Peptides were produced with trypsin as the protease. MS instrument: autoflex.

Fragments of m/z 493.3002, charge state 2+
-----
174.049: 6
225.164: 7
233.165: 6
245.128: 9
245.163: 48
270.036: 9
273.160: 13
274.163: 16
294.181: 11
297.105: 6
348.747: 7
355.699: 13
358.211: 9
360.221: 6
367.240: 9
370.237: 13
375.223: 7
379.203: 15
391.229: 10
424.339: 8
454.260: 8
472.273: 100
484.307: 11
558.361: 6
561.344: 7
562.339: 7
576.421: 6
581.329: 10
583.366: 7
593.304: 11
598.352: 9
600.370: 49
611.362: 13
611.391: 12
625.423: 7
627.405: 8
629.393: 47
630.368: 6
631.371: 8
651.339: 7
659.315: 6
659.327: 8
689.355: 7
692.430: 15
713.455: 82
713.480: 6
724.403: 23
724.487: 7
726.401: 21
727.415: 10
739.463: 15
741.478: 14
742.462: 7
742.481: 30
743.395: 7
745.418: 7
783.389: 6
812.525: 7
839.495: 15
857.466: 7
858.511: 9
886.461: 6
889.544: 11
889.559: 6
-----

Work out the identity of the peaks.
472.27 = y4, 713.46 = y6, 600.37 = y5, 245.16 = a2, 839.50 = b7, 273.16 = b2, 611.39 = b5, 484.31 = parent-H2O++, 454.26 = y4-H2O, 375.22 = y3, 812.53 = y7

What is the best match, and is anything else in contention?
- (+26)-FVIKPIDK: fairly confident, 85%

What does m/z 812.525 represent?
mz=812.525; ion=y7; description=the last 7 residues (VIKPIDK), charge 1+

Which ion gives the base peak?
For m/z 472.273, the assignment is y4: the last 4 residues (PIDK), charge 1+.

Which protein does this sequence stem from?
Moesin (MSN, P26038), residues 255 to 262; it is shared, with other genes numbering 2.